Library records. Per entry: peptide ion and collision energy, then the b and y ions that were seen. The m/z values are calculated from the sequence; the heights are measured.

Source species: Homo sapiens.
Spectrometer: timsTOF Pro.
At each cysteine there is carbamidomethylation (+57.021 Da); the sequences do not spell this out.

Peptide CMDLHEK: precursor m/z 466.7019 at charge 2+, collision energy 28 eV
-----
407.105 = 45% b3
413.214 = 48% y3
520.189 = 68% b4
526.298 = 41% y4
641.325 = 100% y5
772.366 = 38% y6
-----

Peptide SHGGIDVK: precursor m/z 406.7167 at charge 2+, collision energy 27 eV
-----
225.098 = 25% b2
282.120 = 41% b3
339.141 = 100% b4
361.208 = 65% y3
474.292 = 83% y4
531.314 = 91% y5
567.252 = 44% b6
588.335 = 35% y6
-----

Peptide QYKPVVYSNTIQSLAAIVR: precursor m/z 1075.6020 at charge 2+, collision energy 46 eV
-----
420.224 = 100% b3
529.346 = 59% y5
642.430 = 43% y6
715.414 = 73% b6
878.477 = 41% b7
1079.552 = 64% b9
-----

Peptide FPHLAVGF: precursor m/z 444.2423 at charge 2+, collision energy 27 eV
-----
223.108 = 68% y2
382.187 = 83% b3
495.271 = 100% b4
566.309 = 38% b5
665.377 = 40% b6
722.398 = 30% b7
-----

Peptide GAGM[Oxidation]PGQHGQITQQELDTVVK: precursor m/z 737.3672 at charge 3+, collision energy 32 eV
-----
246.181 = 48% y2
430.175 = 14% b5
446.297 = 28% y4
466.258 = 38% y8++
469.201 = 48% b10++
487.197 = 24% b6
525.743 = 48% b11++
530.288 = 48% y9++
561.324 = 52% y5
576.267 = 60% b12++
580.812 = 38% y10++
637.354 = 33% y11++
640.296 = 40% b13++
674.408 = 59% y6
701.383 = 50% y12++
704.325 = 65% b14++
729.894 = 65% y13++
752.314 = 33% b8
768.847 = 64% b15++
798.423 = 23% y14++
803.451 = 79% y7
809.336 = 31% b9
825.389 = 62% b16++
882.902 = 51% b17++
890.963 = 30% y16++
931.509 = 100% y8
933.426 = 22% b18++
937.394 = 30% b10
939.489 = 29% y17++
982.960 = 57% b19++
1013.007 = 27% y18++
1032.494 = 34% b20++
1041.518 = 32% y19++
1050.479 = 27% b11
1059.568 = 21% y9
1151.526 = 23% b12
1160.616 = 8% y10
1279.585 = 9% b13
1458.780 = 24% y13
1649.770 = 19% b16
-----

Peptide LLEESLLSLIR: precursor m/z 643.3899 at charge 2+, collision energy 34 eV
-----
227.175 = 63% b2
401.287 = 8% y3
488.319 = 84% y4
572.293 = 22% b5
601.403 = 87% y5
714.487 = 63% y6
801.519 = 45% y7
930.562 = 72% y8
1059.604 = 100% y9
1172.688 = 71% y10
-----

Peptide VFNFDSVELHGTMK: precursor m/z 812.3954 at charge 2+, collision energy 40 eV
-----
361.187 = 83% b3
436.222 = 54% y4
573.281 = 17% y5
686.365 = 100% y6
914.476 = 54% y8
1001.508 = 61% y9
1116.535 = 40% y10
1377.647 = 60% y12
-----

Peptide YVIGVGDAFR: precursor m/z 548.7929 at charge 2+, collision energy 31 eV
-----
263.139 = 30% b2
393.224 = 30% y3
433.245 = 21% b4
508.251 = 37% y4
565.273 = 51% y5
664.341 = 31% y6
704.361 = 17% b7
721.363 = 50% y7
834.447 = 100% y8
933.515 = 9% y9
-----

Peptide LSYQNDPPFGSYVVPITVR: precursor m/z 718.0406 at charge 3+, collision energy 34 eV
-----
274.187 = 100% y2
492.245 = 79% b4
585.372 = 72% y5
684.440 = 21% y6
716.403 = 85% y13++
721.315 = 77% b6
783.509 = 68% y7
818.368 = 52% b7
915.421 = 80% b8
946.572 = 21% y8
1237.694 = 83% y11
1431.799 = 8% y13
-----

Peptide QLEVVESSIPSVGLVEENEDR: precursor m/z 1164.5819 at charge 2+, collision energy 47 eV
-----
890.385 = 68% y7
1003.469 = 38% y8
1060.491 = 100% y9
1268.673 = 58% b12
1343.644 = 77% y12
-----

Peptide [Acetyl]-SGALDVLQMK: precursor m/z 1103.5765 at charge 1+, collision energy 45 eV
-----
406.212 = 12% y3
486.219 = 57% b5
519.296 = 64% y4
585.288 = 100% b6
618.364 = 95% y5
698.372 = 100% b7
733.391 = 93% y6
826.430 = 87% b8
974.534 = 68% y9
-----